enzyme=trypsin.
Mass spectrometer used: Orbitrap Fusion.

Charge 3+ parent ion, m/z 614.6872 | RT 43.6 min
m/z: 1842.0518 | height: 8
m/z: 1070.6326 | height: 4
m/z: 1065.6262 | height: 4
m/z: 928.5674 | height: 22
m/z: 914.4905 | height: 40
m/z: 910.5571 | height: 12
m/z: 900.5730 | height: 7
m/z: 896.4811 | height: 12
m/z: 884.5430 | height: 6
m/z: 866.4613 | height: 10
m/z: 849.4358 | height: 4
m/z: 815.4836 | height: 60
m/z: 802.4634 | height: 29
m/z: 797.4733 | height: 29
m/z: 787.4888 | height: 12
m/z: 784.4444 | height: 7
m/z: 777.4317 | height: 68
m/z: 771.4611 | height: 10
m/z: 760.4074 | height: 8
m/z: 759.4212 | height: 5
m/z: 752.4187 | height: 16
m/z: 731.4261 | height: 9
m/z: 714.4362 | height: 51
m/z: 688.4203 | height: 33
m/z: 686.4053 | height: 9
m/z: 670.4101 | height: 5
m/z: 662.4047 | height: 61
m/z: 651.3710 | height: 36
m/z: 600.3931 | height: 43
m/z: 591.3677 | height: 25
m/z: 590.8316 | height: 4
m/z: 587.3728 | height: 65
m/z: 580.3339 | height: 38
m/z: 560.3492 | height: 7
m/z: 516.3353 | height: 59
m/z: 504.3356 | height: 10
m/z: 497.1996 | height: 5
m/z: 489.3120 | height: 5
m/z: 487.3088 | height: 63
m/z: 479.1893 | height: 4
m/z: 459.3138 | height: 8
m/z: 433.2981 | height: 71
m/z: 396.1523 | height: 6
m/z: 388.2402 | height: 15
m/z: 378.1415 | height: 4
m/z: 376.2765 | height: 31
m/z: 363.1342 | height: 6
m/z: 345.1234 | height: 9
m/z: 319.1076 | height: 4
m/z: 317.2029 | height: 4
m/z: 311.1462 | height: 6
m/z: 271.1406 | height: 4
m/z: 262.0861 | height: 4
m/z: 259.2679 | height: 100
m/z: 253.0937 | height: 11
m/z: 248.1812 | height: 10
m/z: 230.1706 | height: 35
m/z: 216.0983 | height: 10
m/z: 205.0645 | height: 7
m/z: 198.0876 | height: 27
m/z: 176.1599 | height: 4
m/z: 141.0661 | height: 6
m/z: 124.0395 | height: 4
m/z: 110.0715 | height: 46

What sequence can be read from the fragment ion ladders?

The neutral mass of the precursor (m/z 614.6872, 3+) is 1841.040 Da.

y series (read from the C-terminus; start 19.018, water plus a proton):
y1 376.2765: +357.2587 = K(+229.16)
y2 504.3356: +128.0591 = Q
y3 591.3677: +87.0321 = S
y4 662.4047: +71.0370 = A
y5 777.4317: +115.0270 = possibly D
y6 914.4905: +137.0588 = H
Last y ion to MH+: 927.56 = a gap of unknown composition

b series read N-terminus first; origin at a proton (1.007):
b1 317.2029: +316.1956 = S with the terminal +229.16
b2 388.2402: +71.0373 = A
b3 487.3088: +99.0686 = V
b4 600.3931: +113.0843 = L/I
b5 714.4362: +114.0431 = N
b6 815.4836: +101.0474 = T
b7 928.5674: +113.0838 = L/I
b8 1065.6262: +137.0588 = H

So far the sequence reads [TMT6plex]-SAVLNTLH<gap 115.0270>ASQK[TMT6plex], with masses in place of the unread parts. I and L are not distinguished.

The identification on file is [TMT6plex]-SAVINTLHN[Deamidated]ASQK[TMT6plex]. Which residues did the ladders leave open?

N[Deamidated] accounts for the 115.0270 gap (calc. 115.027).
The peptide's calculated mass is 1841.041 Da.

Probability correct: 99%
Marked peaks: [(376.2765, "y(1)"), (504.3356, "y(2)"), (591.3677, "y(3)"), (662.4047, "y(4)"), (777.4317, "y(5)"), (914.4905, "y(6)"), (317.2029, "b(1)"), (388.2402, "b(2)"), (487.3088, "b(3)"), (600.3931, "b(4)"), (714.4362, "b(5)"), (815.4836, "b(6)"), (928.5674, "b(7)"), (1065.6262, "b(8)"), (590.8316, "b(9)²⁺"), (759.4212, "y(5)-H2O"), (760.4074, "y(5)-NH3"), (896.4811, "y(6)-H2O"), (797.4733, "b(6)-H2O"), (910.5571, "b(7)-H2O"), (459.3138, "a(3)"), (787.4888, "a(6)"), (900.5730, "a(7)"), (1842.0518, "parent"), (198.0876, "internal NT-H2O"), (216.0983, "internal NT"), (253.0937, "internal HN[Deamidated]"), (110.0715, "Imm-H"), (230.1706, "tag ion")]